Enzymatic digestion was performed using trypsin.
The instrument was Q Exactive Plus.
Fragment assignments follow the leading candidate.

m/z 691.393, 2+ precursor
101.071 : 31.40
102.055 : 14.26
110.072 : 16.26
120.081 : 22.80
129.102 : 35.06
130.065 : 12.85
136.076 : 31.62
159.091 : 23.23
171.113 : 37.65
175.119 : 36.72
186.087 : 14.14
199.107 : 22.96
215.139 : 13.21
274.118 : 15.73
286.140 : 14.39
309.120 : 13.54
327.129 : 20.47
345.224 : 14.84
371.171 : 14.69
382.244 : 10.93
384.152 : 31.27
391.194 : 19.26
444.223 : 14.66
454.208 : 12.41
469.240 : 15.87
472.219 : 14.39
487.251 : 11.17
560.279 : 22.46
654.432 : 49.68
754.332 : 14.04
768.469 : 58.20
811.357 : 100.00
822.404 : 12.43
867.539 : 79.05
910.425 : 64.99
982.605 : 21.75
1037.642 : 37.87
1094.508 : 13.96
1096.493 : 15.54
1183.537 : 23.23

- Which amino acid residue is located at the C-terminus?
  The residue is arginine (R).

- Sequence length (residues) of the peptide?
  The peptide has 13 residues.

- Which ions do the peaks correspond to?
  y1 +R at 175.12, y3 +AV at 345.22, y6 +PLV at 654.43, y7 +N at 768.47, y8 +V at 867.54, y10 +GI at 1037.64, b3-H2O at 327.13, b4-H2O at 384.15, a1 at 102.06, Q immonium at 101.07

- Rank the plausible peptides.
  ESQGIVNPLVAVR 99%

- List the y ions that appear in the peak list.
  y1, y3, y6, y7, y8 and y10.

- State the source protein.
  G-patch domain-containing protein (At3g09850, A0A384L8K6), residues 758 to 770; it is shared, with other genes numbering 1.

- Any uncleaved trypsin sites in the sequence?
  Zero.